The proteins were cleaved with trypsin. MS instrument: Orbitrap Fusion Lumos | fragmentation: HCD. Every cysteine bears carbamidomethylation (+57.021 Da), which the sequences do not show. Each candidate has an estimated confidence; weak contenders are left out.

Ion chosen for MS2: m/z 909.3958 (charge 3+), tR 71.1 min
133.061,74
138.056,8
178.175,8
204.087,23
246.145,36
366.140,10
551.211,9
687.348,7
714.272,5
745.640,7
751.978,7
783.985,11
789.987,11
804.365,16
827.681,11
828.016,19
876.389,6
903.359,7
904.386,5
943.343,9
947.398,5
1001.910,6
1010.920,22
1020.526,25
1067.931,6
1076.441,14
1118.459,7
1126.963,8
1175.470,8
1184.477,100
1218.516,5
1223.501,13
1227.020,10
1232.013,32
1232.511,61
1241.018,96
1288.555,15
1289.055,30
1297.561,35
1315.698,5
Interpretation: GTNDYYNDPNGNHLTESQMTDLIN (highly likely)
Modified residues: none
Error: +3.4 ppm
Bond coverage: 9 of 23
Specificity: one end was not made by the enzyme
Stretches of unproven order: G1-Y5, N7-D8, P9-Q18
Matched peaks:
133.061,74 (y1)
138.056,8 (unknown)
178.175,8 (unknown)
204.087,23 (unknown)
246.145,36 (y2)
366.140,10 (unknown)
551.211,9 (b5)
687.348,7 (unknown)
714.272,5 (b6)
745.640,7 (unknown)
751.978,7 (unknown)
783.985,11 (unknown)
789.987,11 (unknown)
804.365,16 (unknown)
827.681,11 (unknown)
828.016,19 (unknown)
876.389,6 (unknown)
903.359,7 (unknown)
904.386,5 (unknown)
943.343,9 (b8)
947.398,5 (unknown)
1001.910,6 (b18-H2O(2+))
1010.920,22 (b18(2+))
1020.526,25 (unknown)
1067.931,6 (b19-NH3(2+))
1076.441,14 (b19(2+))
1118.459,7 (b20-NH3(2+))
1126.963,8 (b20(2+))
1175.470,8 (b21-H2O(2+))
1184.477,100 (b21(2+))
1218.516,5 (y21-H2O(2+))
1223.501,13 (unknown)
1227.020,10 (unknown)
1232.013,32 (b22-H2O(2+))
1232.511,61 (b22-NH3(2+))
1241.018,96 (b22(2+))
1288.555,15 (b23-H2O(2+))
1289.055,30 (b23-NH3(2+))
1297.561,35 (b23(2+))
1315.698,5 (unknown)